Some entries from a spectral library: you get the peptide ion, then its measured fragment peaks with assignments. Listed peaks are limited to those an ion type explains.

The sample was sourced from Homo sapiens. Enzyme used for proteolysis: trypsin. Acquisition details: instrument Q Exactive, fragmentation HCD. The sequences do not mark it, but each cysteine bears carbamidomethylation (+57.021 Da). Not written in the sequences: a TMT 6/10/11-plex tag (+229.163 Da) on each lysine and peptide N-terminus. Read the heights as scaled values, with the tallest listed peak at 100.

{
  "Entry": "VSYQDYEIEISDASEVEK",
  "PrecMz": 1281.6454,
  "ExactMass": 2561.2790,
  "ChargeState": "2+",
  "mz_array": [136.08,230.17,301.24,316.15,329.24,376.27,398.26,407.16,408.14,416.27,487.31,505.32,551.34,561.32,579.33,604.39,679.40,707.39,733.43,820.46,822.42,891.50,957.49,985.48,1006.53,1075.54,1086.53,1093.55,1114.52,1206.64,1227.61,1272.64,1335.68,1356.65,1448.77,1469.73,1577.81,1740.87,1742.82,1855.90,2234.04],
  "intensity_array": [2,100,29,2,37,46,3,2,2,30,3,27,14,3,19,26,3,18,12,16,84,45,3,21,10,3,12,28,54,22,23,8,17,32,10,9,10,14,7,3,10],
  "annotation": ["imm. Y","whole tag","a1","internal ISD","b1","y1","b2-H2O","internal YQD","internal DYE","b2","y2-H2O","y2","a3","b3-H2O","b3","y3","a4","b4","y4","y5","b5","y6","a6","b6","y7","y8-H2O","a7","y8","b7","y9","b8","precursor-H2O++","y10","b9","y11","b10","y12","y13","b13","y14","y17"]
}
Confidence: very strong

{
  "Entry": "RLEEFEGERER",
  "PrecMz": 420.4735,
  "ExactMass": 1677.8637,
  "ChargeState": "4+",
  "mz_array": [120.08,175.12,193.64,230.17,230.64,286.15,304.16,314.70,323.67,379.22,388.19,443.24,452.76,461.72,482.33,517.24,517.28,517.74,526.24,545.79,546.29,581.76,611.37,629.30,740.41],
  "intensity_array": [56,39,12,100,12,11,15,20,50,47,19,22,21,34,22,8,13,9,9,10,11,8,14,18,10],
  "annotation": ["imm. F","y1","b1++","whole tag","y3++","y2-H2O","y2","b3++","y5++","b4++","y6++","y3-NH3","b5++","y7++","b2-NH3","y8-H2O++","b6++","y8-H2O++ iso1","y8++","b7++","b7++ iso1","y9-H2O++","b3-NH3","y5-NH3","b4-NH3"]
}
Confidence: very strong

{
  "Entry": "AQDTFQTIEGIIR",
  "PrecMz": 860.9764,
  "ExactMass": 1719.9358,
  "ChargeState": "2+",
  "mz_array": [120.08,158.09,175.12,187.07,230.17,271.18,273.21,288.20,300.15,301.21,429.27,458.31,544.29,587.35,645.34,700.43,764.41,792.41,801.48,851.97,892.47,920.46,1003.50,1004.49,1021.52,1076.61,1116.59,1159.65,1177.66,1263.64,1292.69,1320.66,1403.71,1420.74],
  "intensity_array": [21,13,65,7,100,20,31,4,8,45,24,78,79,11,27,7,8,32,12,15,4,31,18,8,30,17,7,9,66,17,20,21,4,25],
  "annotation": ["imm. F","y1-NH3","y1","internal EG","whole tag","y2-NH3","a1","y2","internal IEG","b1","b2","y4","b3","y5","b4","y6","a5","b5","y7","precursor-H2O++","a6","b6","b7-H2O","b7-NH3","b7","y9","b8-H2O","y10-H2O","y10","b9","y11","b10","y12-NH3","y12"]
}
Confidence: very strong

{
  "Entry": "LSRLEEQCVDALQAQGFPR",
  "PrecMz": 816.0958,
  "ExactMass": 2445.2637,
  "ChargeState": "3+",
  "mz_array": [120.08,133.04,158.09,175.12,230.17,255.15,272.17,293.70,315.26,343.25,375.13,402.21,414.76,476.26,479.28,543.31,569.36,604.32,623.33,672.86,675.36,682.45,721.86,730.37,765.89,786.38,803.41,810.08,810.42,811.49,822.43,886.46,916.50,921.98,940.53,957.55,987.54,1068.59,1085.61,1102.56,1201.63,1361.65,1362.66,1459.74,1489.71],
  "intensity_array": [9,6,8,12,30,42,20,9,6,9,8,5,14,16,13,16,15,13,25,11,32,13,8,100,47,12,36,5,10,19,20,10,23,7,10,8,49,14,6,37,14,8,12,12,6],
  "annotation": ["imm. F","imm. C(cam)","y1-NH3","y1","whole tag","y2-NH3","y2","b3++","a1","b1","internal CVD","y7++","b5++","y4","b6++","b7++","b3-NH3","y5","b8++","b9++","y6","b4-NH3","b10-NH3++","b10++","b11++","y7-NH3","y7","precursor-H2O+++","precursor-NH3+++","b5-NH3","b12++","b13++","y8","b14++","b6-NH3","b6","y9","b7-NH3","b7","y10","y11","y12","y12 iso1","b10","y13"]
}
Confidence: very strong

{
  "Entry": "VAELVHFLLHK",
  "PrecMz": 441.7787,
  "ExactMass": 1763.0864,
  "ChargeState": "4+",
  "mz_array": [120.08,230.17,233.16,237.13,251.15,257.14,257.17,261.16,285.13,301.24,313.71,329.24,341.88,350.22,359.25,370.26,372.28,376.28,384.20,398.22,400.28,439.77,443.79,497.29,501.32,511.30,512.32,513.30,513.34,529.32,614.41,626.42,642.40,713.47,723.46,739.50,741.47,886.57],
  "intensity_array": [8,49,9,9,2,21,34,6,26,11,7,25,8,2,2,3,5,73,8,9,39,33,7,3,16,7,7,6,45,100,10,19,45,3,2,15,35,7],
  "annotation": ["imm. F","whole tag","internal FL-CO","internal VH","internal LH","internal HF-CO","y2++","internal FL","internal HF","a1","y3++","b1","y6+++","internal LVH","y1-NH3","y4++","a2","y1","internal VHF","internal HFL","b2","b6++","y5++","internal LVHF","a3","b3-H2O","y6++","b7++","y2","b3","a4","y3","b4","a5","b5-H2O","y4","b5","y5"]
}
Confidence: very strong

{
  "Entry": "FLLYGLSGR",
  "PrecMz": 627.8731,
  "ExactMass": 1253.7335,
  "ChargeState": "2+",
  "mz_array": [120.08,136.08,158.09,175.12,215.11,230.17,232.14,302.15,319.17,334.18,349.24,377.24,447.26,462.33,472.25,489.28,490.32,575.41,603.41,635.31,652.34,738.47,765.43,766.47,823.49,878.51,908.58,936.58,1023.61],
  "intensity_array": [14,27,24,27,13,100,6,17,5,7,25,46,5,11,3,12,47,3,50,3,22,3,17,16,48,38,6,11,5],
  "annotation": ["imm. F","imm. Y","y1-NH3","y1","y2-NH3","whole tag","y2","y3-NH3","y3","internal LYG","a1","b1","internal LLYG","a2","y5-NH3","y5","b2","a3","b3","y6-NH3","y6","a4","y7","b4","b5","y8","a6","b6","b7"]
}
Confidence: very strong